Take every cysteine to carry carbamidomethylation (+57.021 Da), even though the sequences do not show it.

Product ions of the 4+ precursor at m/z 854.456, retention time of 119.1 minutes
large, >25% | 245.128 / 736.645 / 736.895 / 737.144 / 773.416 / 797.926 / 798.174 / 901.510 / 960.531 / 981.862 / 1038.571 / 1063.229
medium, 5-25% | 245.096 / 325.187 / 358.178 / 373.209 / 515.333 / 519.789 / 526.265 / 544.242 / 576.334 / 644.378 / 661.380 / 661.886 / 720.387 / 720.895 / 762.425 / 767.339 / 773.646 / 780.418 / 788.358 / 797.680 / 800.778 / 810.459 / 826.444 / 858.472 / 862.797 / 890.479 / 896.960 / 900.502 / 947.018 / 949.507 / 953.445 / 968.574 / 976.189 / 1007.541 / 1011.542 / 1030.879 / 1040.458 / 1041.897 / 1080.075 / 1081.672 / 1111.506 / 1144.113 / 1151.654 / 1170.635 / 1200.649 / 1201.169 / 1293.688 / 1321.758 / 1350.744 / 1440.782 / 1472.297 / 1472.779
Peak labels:
- internal PM[+15.9949], 245.10
- internal PF, 245.13
- b3, 325.19
- internal PM[+15.9949]L, 358.18
- y5, 515.33
- y9^2, 519.79
- internal PM[+15.9949]LAD, 544.24
- y10^2, 576.33
- y6, 644.38
- y12^2, 661.38
- y12^2 iso1, 661.89
- y19^3, 720.39
- y7, 773.42
- y21^3, 800.78
- y15^2, 810.46
- y23^3, 862.80
- y16^2, 890.48
- y24^3, 900.50
- y8, 901.51
- y17^2, 947.02
- y25^3, 949.51
- y26^3, 981.86
- y18^2, 1011.54
- y27^3, 1030.88
- y9, 1038.57
- y28^3, 1063.23
- y19^2, 1080.08
- y20^2, 1144.11
- y10, 1151.65
- y21^2, 1200.65
- y23^2, 1293.69
- y12, 1321.76
- y26^2, 1472.30
Ranked matches:
1) NLPFPM[+15.9949]LADIKHELCNALGILHKEEGVALR, 50%
2) NLPFPM[+15.9949]LADLKHELCNALGILHKEEGVALR, 50%
Observed mass: 3413.795 Da
Probable second peptide in the scan: LITQDKVVAILGEAASSVSMAMAEK, charge 3, m/z 854.79; its peaks: y7 767.34, y9 953.45, b9 968.57, y11 1111.51

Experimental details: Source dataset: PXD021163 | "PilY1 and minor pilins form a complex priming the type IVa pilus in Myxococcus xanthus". The sample was prepared from Myxococcus xanthus DK 1622. Experimental condition: strain: DK1622 derivative. Enzyme: trypsin. Tandem mass spectra were obtained on Q Exactive.